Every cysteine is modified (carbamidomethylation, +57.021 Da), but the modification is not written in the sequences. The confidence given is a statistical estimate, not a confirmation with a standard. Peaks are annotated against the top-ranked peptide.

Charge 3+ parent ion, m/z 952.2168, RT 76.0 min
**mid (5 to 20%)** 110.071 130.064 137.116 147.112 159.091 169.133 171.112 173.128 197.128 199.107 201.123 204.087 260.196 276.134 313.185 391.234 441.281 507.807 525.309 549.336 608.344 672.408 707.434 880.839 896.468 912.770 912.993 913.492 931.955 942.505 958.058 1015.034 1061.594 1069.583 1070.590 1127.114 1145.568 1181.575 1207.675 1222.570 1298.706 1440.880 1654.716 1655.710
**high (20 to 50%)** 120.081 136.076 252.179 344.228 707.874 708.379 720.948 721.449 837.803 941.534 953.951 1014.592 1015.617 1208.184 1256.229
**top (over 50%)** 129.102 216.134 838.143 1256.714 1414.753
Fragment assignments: y1-H2O at 129.102 | y13 at 1414.753 | b2 at 216.134 | b14++ iso1 at 721.449 | b14++ at 720.948 | b3 at 344.228 | y8 at 941.534 | y13++ iso1 at 708.379 | immonium F at 120.081 | b10 at 1015.617 | y23++ iso1 at 1208.184 | y13++ at 707.874 | internal PPPV at 391.234 | internal PSK at 313.185 | y10 iso1 at 1070.590 | y10 at 1069.583 | y2 at 260.196 | y1 at 147.112 | b14 at 1440.880 | b21-H2O++ at 1061.594 | b2-NH3 at 199.107 | y23++ at 1207.675 | internal FGA at 276.134 | b4 at 441.281
Shortlist:
1. SKKPPPVPALPSKLPTFGAPEQLVDLK (good, 90%)
Chemical formula: C134H220N32O36
Calculated mass: 2853.6368 Da
Precursor error: -2.9 ppm
Explained intensity: 47%
Taxon: Homo sapiens
Order taken from the database: S1-K2, P5-L10, P11-L14, P15-F17, G18-A19, P20-D25

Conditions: Taxon: Homo sapiens. Experimental condition: extract: whole proteome; method: triplex SILAC (light/medium/heavy), basic reversed-phase fractionation, Q Exactive; silac mix: light lenalidomide 1 uM, medium lenalidomide 10 uM, heavy DMSO; fraction: 06. Enzymatic digestion was performed using trypsin. Precursor fragmentation: HCD.